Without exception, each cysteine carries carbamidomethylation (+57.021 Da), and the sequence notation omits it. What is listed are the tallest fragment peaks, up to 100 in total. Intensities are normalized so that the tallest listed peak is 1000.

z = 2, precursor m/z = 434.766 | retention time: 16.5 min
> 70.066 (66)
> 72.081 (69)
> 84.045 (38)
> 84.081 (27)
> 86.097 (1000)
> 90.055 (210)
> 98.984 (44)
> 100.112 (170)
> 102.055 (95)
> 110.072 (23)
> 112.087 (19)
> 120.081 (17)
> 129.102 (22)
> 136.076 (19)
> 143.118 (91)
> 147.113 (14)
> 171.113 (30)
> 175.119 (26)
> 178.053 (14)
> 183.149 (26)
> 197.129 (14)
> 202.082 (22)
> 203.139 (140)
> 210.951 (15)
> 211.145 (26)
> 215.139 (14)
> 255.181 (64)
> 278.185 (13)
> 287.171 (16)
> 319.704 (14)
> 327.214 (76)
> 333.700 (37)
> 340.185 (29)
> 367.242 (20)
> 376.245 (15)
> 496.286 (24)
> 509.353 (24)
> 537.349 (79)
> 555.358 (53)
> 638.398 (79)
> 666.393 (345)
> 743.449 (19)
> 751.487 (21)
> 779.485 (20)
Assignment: AVRPLELA, 0.95
Elemental formula: C39H69N11O11; Intensity explained: 80%; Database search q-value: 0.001; Source protein: Ubl carboxyl-terminal hydrolase 18 (USP18, Q9UMW8); Location: 117-124; Protein's organism: Homo sapiens; Neutral mass: 867.517 Da
Identified fragments: 90.055 -> y1; 203.139 -> y2; 171.113 -> b2; 327.214 -> b3; 537.349 -> b5; 666.393 -> b6; 333.700 -> b6²⁺; 779.485 -> b7; 143.118 -> a2; 509.353 -> a5; 638.398 -> a6; 751.487 -> a7; 183.149 -> internal PL-CO; 211.145 -> internal PL; 340.185 -> internal PLE; 367.242 -> internal RPL; 496.286 -> internal RPLE; 70.066 -> imm P; 72.081 -> imm V; 84.045 -> imm E-H2O; 86.097 -> imm L/I; 102.055 -> imm E; 112.087 -> imm R-NH3

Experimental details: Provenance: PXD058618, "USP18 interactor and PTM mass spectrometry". Organism(s): Homo sapiens. Sample details: strain: HEK293T; material: cells (immunoprecipitate gel band); extract: anti-FLAG immunoprecipitation. Digestion protease: trypsin. The instrument was Q Exactive HF, and the fragmentation method was HCD.